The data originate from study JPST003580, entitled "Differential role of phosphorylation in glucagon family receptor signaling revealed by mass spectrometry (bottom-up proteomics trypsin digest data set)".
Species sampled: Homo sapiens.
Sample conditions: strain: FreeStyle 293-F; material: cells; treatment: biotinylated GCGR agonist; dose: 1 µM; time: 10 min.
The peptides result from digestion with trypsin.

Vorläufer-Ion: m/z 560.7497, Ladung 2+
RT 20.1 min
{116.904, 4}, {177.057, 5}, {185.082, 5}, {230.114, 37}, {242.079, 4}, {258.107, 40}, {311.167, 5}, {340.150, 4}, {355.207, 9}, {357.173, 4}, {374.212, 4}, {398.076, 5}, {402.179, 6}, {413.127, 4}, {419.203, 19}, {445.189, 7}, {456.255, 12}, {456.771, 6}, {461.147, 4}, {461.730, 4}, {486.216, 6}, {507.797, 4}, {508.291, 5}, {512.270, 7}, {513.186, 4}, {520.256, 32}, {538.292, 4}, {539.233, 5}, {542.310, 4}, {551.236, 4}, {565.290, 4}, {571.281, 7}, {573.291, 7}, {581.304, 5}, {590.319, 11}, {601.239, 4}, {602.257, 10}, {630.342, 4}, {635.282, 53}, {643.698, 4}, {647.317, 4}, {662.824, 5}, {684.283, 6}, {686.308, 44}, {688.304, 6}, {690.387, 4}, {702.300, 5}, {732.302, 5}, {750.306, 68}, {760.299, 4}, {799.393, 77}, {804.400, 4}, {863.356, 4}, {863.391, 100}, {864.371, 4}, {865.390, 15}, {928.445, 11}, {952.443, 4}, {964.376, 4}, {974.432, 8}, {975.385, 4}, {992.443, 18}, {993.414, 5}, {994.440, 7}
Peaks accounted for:
419.20: y3
520.26: y4
635.28: y5
750.31: y6
863.39: y7
992.44: y8
258.11: b2
486.22: b4
601.24: b5
702.30: b6
355.21: y3-CH4SO
402.18: y3-NH3
456.26: y4-CH4SO
571.28: y5-CH4SO
686.31: y6-CH4SO
732.30: y6-H2O
799.39: y7-CH4SO
974.43: y8-H2O
684.28: b6-H2O
230.11: a2
445.19: int. LDDT
Proposed sequence: [Carbamidomethyl]-AELDDTPM[Oxidation]R
Posterior probability: 0.85
Not ruled out: another sequence or form (prob. 0.15)
Modifications: carbamidomethylation on the N-terminus and oxidation on M8
Monoisotopic mass: 1119.4866 Da
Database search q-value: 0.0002
Protein: Splicing factor, proline- and glutamine-rich (SFPQ, P23246)
Residues: 350-358
Species: Homo sapiens
Precursor neutral mass: 1119.485 Da
Order taken from the database: P7-R9